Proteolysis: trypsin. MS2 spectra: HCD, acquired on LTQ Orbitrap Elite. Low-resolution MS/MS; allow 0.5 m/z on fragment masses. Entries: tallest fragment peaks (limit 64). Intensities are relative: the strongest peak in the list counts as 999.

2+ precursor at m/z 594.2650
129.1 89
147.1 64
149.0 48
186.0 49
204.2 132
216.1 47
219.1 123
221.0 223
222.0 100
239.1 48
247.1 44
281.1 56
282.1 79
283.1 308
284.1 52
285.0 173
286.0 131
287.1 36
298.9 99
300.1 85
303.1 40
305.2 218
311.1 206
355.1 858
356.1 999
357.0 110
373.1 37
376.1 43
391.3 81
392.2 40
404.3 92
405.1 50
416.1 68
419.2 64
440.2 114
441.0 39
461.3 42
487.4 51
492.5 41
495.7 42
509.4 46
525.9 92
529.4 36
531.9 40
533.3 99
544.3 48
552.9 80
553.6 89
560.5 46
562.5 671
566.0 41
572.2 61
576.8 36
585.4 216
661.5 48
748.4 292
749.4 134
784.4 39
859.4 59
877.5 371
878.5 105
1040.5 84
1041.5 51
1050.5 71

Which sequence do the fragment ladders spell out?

For the precursor at m/z 594.2650 in charge state 2+, the neutral mass is 1186.515 Da.

We read the y series from the C-terminus, starting from water plus a proton (19.018):
y1 147.1: +128.1 = K/Q
y2 204.2: +57.1 = G
y3 305.2: +101.0 = T
y4 404.3: +99.1 = V
y5 533.3: +129.0 = E
y6 661.5: +128.2 = K/Q
y7 748.4: +86.9 = S
y8 877.5: +129.1 = E
y9 1040.5: +163.0 = Y
From the final y ion to the whole peptide (MH+): 147.0 = maybe F, or M(+15.99)

b series, N-terminal end first, starting from the mass of a proton (1.007):
b2 311.1: +310.1 = a gap that may be F + Y, or M(+15.99) + Y (this step gives no order)
b3 440.2: +129.1 = E
b 784.4: +344.2 = an unassigned stretch
b 1041.5: +257.1 = a gap that may be A + W, or E + K/Q, or R + T (this step gives no order)
Delta mass, final b ion to full peptide (MH+ minus water): 128.0 = K/Q

Together the steps give {147.0}YES(K/Q)EVTG(K/Q), with each open stretch written as its mass.

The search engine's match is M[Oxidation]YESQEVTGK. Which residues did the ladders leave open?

Gap 147.0 -> M[Oxidation] (147.035)
Its calculated mass is 1186.518 Da, and the precursor gives 1186.515.

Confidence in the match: very strong
Peak labels:
ion	m/z
y1	147.1
y2	204.2
y3	305.2
y4	404.3
y5	533.3
y6	661.5
y7	748.4
y8	877.5
y9	1040.5
b2	311.1
b3	440.2
b6	784.4
b9	1041.5
y1-18	129.1
y8-18	859.4
a2	283.1
prec-18^2	585.4
b3 iso1	441.0
y7 iso1	749.4
y8 iso1	878.5